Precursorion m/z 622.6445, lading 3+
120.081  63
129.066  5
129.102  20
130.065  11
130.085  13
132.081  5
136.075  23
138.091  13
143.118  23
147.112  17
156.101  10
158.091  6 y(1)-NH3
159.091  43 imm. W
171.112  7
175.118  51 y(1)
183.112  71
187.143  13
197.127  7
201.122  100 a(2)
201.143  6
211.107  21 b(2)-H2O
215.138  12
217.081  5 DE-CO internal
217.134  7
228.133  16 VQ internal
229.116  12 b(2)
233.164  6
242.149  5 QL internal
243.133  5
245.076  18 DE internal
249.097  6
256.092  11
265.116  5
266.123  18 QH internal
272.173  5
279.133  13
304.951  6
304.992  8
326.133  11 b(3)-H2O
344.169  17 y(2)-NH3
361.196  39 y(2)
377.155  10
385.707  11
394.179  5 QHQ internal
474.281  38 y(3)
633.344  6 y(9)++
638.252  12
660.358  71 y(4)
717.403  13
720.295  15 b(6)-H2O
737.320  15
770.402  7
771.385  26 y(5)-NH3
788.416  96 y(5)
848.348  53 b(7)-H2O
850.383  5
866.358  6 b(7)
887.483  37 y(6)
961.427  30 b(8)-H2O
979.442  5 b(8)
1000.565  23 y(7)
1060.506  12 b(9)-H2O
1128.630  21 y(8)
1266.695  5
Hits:
* EVDEQHQLVQWLWR: 99%
Modified residues: none | Explained intensity: 63% | Cleavages seen: 10 of 13 | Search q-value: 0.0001 | Precursor neutral mass: 1864.912 Da

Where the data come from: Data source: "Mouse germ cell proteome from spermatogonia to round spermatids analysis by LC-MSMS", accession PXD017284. Sample organism: Mus musculus. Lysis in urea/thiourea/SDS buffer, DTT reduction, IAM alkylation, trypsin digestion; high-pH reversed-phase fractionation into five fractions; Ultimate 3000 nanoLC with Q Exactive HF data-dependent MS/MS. Experimental condition: material: male germ cells; fraction: fraction 2. The sample was digested using trypsin. Tandem mass spectra were obtained on Q Exactive HF by means of HCD fragmentation.